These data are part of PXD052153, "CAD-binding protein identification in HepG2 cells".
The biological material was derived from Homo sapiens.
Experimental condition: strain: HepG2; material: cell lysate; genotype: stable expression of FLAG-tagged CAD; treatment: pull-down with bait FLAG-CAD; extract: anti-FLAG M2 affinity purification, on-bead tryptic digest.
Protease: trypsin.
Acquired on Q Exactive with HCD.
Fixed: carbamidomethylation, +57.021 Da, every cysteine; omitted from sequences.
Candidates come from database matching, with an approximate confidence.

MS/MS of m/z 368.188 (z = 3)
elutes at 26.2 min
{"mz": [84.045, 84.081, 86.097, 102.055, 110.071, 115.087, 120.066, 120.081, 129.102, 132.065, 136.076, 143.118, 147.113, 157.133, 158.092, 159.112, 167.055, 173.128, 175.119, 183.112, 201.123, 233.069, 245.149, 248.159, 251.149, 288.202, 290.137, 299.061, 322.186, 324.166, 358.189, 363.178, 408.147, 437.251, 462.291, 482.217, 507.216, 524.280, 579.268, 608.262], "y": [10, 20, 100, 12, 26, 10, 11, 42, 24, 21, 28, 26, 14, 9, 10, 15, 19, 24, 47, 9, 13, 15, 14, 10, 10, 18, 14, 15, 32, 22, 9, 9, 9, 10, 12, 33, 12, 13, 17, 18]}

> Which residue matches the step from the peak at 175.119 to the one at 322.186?
The gap equals 147.067 and corresponds to phenylalanine (F), which has a residue mass of 147.068.

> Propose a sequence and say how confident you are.
SVHLSPCFR [0.99]

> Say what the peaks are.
{"y1": 175.12, "y2": 322.19, "y3": 482.22, "y4": 579.27, "y4++": 290.14, "b3": 324.17, "b4": 437.25, "b5": 524.28, "y1-NH3": 158.09, "a2": 159.11, "int LS-CO": 173.13, "int LS-H2O": 183.11, "int LS": 201.12, "int HL": 251.15, "imm(L/I)": 86.10, "imm(H)": 110.07, "imm(F)": 120.08}

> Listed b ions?
b3, b4 and b5.

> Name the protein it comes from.
Small ribosomal subunit protein uS17 (RPS11, P62280), residues 110 to 118.